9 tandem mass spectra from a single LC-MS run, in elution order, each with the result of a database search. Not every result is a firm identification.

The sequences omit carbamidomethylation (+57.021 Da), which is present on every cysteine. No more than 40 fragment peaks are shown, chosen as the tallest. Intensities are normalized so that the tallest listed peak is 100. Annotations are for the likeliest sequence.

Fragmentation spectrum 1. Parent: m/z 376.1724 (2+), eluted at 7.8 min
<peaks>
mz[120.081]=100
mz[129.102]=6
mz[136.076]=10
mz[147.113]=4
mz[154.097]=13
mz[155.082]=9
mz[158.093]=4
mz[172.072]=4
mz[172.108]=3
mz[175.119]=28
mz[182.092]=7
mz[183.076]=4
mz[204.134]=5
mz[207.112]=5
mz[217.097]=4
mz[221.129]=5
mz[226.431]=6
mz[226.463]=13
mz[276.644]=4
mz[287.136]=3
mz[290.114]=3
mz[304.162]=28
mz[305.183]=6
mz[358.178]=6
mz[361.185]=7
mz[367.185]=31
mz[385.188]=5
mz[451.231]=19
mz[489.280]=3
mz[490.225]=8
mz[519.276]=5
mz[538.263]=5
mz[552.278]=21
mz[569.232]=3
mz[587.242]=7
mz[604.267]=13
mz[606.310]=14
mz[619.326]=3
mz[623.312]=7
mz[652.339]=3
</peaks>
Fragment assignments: y1 +R = 175.119, y2 +E = 304.162, y3 +G = 361.185, y1-NH3 = 158.093, y2-NH3 = 287.136, imm F = 120.081
Proposed peptides:
1. GADFGER (favoured)

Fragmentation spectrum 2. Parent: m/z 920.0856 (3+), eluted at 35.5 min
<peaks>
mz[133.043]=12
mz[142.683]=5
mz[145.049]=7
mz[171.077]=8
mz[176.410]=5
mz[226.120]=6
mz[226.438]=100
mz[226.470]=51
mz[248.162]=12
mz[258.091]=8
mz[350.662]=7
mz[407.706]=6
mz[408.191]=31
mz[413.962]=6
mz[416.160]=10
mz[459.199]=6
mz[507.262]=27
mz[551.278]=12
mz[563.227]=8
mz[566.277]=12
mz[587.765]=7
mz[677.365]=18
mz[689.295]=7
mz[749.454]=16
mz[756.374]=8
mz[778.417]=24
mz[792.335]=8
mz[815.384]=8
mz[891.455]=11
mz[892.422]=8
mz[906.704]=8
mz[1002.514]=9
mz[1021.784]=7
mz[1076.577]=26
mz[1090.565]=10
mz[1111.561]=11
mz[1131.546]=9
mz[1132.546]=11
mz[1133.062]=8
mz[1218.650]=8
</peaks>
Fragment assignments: y2 +TK = 248.162, y3 +C = 408.191, y4 +V = 507.262, y6 +GI = 677.365, y7 +T = 778.417, y10 +GQL = 1076.577, b4 = 416.160, b5 +F = 563.227, b7 +TQ = 792.335, imm C(cam) = 133.043
Proposed peptides:
1. TGPCFTQVNNQM(ox)CQGQLTGIVCTK (probable)
Mods: oxidation on M12
Theoretical neutral mass: 2757.2343 Da

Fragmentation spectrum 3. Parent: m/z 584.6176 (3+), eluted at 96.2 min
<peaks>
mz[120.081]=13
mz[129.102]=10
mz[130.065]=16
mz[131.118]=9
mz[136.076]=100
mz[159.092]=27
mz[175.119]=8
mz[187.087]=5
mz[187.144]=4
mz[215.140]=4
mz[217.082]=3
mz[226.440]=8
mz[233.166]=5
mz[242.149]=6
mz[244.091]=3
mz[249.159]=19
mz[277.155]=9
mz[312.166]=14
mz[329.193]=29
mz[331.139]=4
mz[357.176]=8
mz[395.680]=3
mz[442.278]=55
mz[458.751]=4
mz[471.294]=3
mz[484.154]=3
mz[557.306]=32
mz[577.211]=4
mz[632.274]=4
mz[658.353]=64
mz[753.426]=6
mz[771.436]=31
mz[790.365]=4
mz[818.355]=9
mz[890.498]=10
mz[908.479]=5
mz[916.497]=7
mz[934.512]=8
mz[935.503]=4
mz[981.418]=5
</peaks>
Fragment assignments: y1 +R = 175.119, y3 +PG = 329.193, y4 +L = 442.278, y5 +D = 557.306, y6 +T = 658.353, y7 +L = 771.436, y8 +Y = 934.512, b2 +IQ = 242.149, b3 +D = 357.176, b6 +MSG = 632.274, b7 +W = 818.355, b8 +Y = 981.418, y3-NH3 = 312.166, y7-H2O = 753.426, y8-H2O = 916.497, y8-H2O^2+ = 458.751, internal LT-CO = 187.144, internal LT = 215.140, internal TD = 217.082, internal QD = 244.091, internal YL-CO = 249.159, internal YL = 277.155, internal SGW = 331.139, imm Y = 136.076, imm W = 159.092
Proposed peptides:
1. IQDMSGWYLTDLPGR (secure)
Mods: none
Theoretical neutral mass: 1750.8349 Da

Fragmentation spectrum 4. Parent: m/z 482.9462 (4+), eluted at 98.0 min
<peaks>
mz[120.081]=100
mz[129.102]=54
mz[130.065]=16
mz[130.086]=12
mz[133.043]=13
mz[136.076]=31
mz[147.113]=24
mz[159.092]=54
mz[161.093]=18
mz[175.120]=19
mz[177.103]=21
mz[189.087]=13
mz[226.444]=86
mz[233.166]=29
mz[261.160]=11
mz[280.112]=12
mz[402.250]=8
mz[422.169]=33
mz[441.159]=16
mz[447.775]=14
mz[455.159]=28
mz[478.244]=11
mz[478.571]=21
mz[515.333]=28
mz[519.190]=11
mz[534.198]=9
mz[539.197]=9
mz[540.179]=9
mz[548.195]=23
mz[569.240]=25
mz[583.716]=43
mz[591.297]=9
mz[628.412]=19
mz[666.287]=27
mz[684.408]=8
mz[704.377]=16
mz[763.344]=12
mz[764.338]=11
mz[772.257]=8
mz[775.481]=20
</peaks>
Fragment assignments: y1 +K = 147.113, y3 +CD = 422.169, y4 +F = 569.240, y5 +P = 666.287, y6 +P = 763.344, b6 = 772.257, b7^2+ +H = 455.159, b8^2+ +W = 548.195, b9^2+ +A = 583.716, y1-H2O = 129.102, y1-NH3 = 130.086, b8-H2O^2+ = 539.197, imm F = 120.081, imm C(cam) = 133.043, imm W = 159.092
Proposed peptides:
1. NCHCEAHWAPPFCDK (secure)
Mods: only the fixed ones
Theoretical neutral mass: 1927.7552 Da

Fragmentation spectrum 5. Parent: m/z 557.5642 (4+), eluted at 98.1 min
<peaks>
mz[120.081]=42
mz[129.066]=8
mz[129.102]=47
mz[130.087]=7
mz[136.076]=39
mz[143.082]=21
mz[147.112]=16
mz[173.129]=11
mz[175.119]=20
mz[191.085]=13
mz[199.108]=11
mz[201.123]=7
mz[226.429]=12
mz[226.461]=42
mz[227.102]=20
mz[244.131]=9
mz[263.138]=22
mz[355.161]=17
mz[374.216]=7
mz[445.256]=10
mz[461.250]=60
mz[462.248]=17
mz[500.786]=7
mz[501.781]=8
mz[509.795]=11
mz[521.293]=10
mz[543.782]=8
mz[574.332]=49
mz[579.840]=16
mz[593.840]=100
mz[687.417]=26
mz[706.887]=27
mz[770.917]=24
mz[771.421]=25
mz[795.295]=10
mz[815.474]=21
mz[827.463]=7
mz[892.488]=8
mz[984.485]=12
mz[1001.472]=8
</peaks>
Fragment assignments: y1 +R = 175.119, y3 +QA = 374.216, y4 +S = 461.250, y5 +L = 574.332, y6 +L = 687.417, y7 +Q = 815.474, y9^2+ +PE = 521.293, b10^2+ = 509.795, b12^2+ +PA = 593.840, b14^2+ +PE = 706.887, b15^2+ +Q = 770.917, b16^2+ +L = 827.463, y17-NH3^2+ = 892.488, b10-H2O^2+ = 500.786, internal LS-CO = 173.129, internal PE-CO = 199.108, internal LS = 201.123, internal PE = 227.102, internal PEQ = 355.161, b15^2+ isotope = 771.421
Proposed peptides:
1. KLQGRPSPGPPAPEQLLSQAR (probable)
Mods: none
Theoretical neutral mass: 2226.2233 Da

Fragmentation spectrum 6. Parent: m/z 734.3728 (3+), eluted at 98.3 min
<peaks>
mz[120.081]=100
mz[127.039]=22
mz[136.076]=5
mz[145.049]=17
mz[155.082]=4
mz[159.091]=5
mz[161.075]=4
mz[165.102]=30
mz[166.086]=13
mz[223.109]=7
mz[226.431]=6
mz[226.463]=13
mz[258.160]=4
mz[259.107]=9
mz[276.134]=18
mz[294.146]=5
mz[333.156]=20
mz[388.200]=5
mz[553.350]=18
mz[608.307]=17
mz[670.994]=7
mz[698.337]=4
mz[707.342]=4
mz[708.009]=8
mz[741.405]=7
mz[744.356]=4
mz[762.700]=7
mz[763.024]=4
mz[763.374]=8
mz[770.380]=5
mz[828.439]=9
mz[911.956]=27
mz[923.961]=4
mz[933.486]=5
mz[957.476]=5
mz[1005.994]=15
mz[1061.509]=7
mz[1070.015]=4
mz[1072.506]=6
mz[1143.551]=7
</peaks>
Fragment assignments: y5 = 553.350, y7 +GM = 741.405, y8 +S = 828.439, y9 +E = 957.476, y10 +D = 1072.506, b6 = 763.374, b8 +IG = 933.486, a2 = 258.160, imm Y = 136.076, imm W = 159.091
Proposed peptides:
1. WVKYEGIGPVDESGMPIAPR (probable)
Mods: none
Theoretical neutral mass: 2200.0987 Da

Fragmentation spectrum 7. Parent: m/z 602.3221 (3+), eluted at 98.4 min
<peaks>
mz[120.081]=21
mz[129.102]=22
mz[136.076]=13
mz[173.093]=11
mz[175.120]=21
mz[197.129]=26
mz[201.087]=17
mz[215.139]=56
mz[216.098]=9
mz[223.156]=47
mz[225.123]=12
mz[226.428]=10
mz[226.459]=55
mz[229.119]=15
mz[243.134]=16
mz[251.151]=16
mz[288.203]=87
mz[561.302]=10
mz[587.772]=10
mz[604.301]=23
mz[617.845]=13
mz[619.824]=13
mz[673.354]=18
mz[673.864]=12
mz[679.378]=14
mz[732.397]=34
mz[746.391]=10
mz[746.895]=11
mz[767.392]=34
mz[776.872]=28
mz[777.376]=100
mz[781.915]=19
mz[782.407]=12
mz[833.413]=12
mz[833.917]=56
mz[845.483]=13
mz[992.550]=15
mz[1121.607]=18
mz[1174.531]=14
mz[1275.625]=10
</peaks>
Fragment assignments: y1 +R = 175.120, y2 +I = 288.203, y5 +NSD = 604.301, y6 +K = 732.397, y7 +I = 845.483, y8 +F = 992.550, y9 +E = 1121.607, y9^2+ = 561.302, y10^2+ +L = 617.845, y12^2+ +EQ = 746.391, y13^2+ +A = 781.915, b2 +EL = 243.134, y11-NH3^2+ = 673.354, b2-H2O = 225.123, a2 = 215.139, internal AE-CO = 173.093, internal AE = 201.087, internal DI = 229.119, imm F = 120.081, y12^2+ isotope = 746.895
Proposed peptides:
1. ELAEQLEFIKNSDIR (secure)
Mods: none
Theoretical neutral mass: 1803.9367 Da

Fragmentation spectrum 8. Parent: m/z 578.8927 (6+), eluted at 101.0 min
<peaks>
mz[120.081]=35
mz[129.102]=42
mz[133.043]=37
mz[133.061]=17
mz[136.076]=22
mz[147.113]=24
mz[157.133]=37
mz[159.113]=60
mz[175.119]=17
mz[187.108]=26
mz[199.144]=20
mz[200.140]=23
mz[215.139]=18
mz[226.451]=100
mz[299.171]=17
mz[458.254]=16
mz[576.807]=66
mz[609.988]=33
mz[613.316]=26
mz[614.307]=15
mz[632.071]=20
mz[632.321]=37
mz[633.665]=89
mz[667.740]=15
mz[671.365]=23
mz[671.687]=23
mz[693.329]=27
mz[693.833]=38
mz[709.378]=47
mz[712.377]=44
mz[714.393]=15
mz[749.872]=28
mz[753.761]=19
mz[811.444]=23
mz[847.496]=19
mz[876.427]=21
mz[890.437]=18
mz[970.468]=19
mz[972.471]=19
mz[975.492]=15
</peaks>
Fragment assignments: y1 +R = 175.119, y3 +PW = 458.254, y9^2+ = 576.807, b10^2+ = 667.740, b12^2+ +GD = 753.761, imm F = 120.081, imm C(cam) = 133.043
Proposed peptides:
1. SRCECEHNTCGDSCDQCCPGFHQKPWR (uncertain)

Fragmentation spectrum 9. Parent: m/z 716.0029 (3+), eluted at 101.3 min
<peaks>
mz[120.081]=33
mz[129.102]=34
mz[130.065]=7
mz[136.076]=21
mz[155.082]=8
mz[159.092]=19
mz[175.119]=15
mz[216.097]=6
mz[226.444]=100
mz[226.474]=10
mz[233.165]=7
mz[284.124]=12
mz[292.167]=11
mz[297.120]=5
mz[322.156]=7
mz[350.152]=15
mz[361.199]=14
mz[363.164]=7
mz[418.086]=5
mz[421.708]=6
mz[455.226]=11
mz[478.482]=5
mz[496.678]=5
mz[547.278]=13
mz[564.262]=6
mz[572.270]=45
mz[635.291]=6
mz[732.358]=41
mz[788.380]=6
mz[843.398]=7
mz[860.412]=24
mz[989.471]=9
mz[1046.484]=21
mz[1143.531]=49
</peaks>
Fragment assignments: y1 +R = 175.119, y2 +W = 361.199, y3 +W = 547.278, y5 +GQ = 732.358, y6 +Q = 860.412, y7 +E = 989.471, y8 +G = 1046.484, y9 +P = 1143.531, y9^2+ = 572.270, b2 +YK = 292.167, b3 +Y = 455.226, b5 +WF = 788.380, y6-NH3 = 843.398, b10-NH3^2+ = 635.291, internal PG = 155.082, internal SQ = 216.097, internal PGE = 284.124, internal YW-CO = 322.156, internal YW = 350.152, internal FSQ = 363.164, imm F = 120.081, imm Y = 136.076, imm W = 159.092
Proposed peptides:
1. YKYWFSQPGEQGQWWR (secure)
Mods: none
Theoretical neutral mass: 2144.9857 Da

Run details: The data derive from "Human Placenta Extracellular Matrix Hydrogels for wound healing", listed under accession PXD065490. Biological source: Homo sapiens. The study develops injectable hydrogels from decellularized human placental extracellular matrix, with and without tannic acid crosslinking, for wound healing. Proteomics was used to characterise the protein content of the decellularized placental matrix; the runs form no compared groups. Sample details: material: decellularized placental extracellular matrix. Enzyme used for proteolysis: trypsin. MS used: Orbitrap Exploris 480.